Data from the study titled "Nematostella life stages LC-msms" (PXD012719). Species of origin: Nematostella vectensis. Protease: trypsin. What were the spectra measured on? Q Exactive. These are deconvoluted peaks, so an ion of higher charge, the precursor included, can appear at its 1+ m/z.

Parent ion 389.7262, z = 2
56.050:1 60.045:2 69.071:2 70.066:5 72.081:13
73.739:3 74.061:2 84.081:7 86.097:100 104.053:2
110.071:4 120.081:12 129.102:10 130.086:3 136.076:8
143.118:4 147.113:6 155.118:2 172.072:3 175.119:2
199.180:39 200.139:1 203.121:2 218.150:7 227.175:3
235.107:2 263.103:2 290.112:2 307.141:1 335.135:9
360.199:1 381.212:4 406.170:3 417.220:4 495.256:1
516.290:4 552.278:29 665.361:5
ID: LIGNYAK
Confidence: almost certain
Not ruled out: -
Error: -0.8 ppm
Explained intensity: 78%
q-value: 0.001
Precursor neutral mass: 777.438 Da
Termini: one end was not made by the enzyme
Fragment annotation:
m/z 86.097: Imm-L/I
m/z 199.180: a2
m/z 552.278: y5
m/z 129.102: y1-18
m/z 335.135: int(GNY)
m/z 136.076: Imm-Y
m/z 218.150: y2
m/z 84.081: Imm-K-17
m/z 147.113: y1
m/z 665.361: y6
m/z 381.212: y3
m/z 172.072: int(GN)
m/z 130.086: y1-17
m/z 227.175: b2
m/z 406.170: int(GNYA)
m/z 235.107: int(YA)
m/z 200.139: y2-18
m/z 495.256: y4